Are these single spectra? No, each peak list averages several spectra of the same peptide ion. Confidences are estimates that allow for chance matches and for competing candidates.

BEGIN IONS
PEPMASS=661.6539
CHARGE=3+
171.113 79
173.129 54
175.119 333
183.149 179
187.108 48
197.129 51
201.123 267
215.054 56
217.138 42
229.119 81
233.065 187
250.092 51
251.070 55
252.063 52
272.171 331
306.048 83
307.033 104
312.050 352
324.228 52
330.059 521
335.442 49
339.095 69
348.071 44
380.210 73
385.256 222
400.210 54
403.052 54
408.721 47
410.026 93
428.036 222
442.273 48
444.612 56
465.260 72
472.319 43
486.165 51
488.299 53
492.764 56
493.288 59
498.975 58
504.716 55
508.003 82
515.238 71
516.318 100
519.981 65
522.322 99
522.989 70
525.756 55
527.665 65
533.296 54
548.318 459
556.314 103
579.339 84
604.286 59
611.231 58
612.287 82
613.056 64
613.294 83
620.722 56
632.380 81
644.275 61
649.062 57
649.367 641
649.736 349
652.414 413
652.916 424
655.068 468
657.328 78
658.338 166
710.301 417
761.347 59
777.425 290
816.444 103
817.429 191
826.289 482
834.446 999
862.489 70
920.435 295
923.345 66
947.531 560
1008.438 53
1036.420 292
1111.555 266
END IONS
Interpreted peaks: y1 at 175.119 | y3 at 385.256 | y4 at 548.318 | y5 at 649.367 | y6 at 777.425 | y7 at 834.446 | y8 at 947.531 | y10++ at 579.339 | b2 at 171.113 | b7 at 826.289 | b8 at 923.345 | b9 at 1036.420 | y6-H2O++ at 380.210 | y7-H2O at 816.444 | y7-NH3 at 817.429 | y7-H2O++ at 408.721 | y8-H2O++ at 465.260 | a9 at 1008.438 | internal PIL at 324.228
Best candidate: VATT(+79.97)DEEPILGQTYLPR - 0.65; VAT(+79.97)TDEEPILGQTYLPR - 0.30
The peaks do not settle the modification site.
Organism: Escherichia coli

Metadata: Source organism: Escherichia coli. Fragmented by HCD.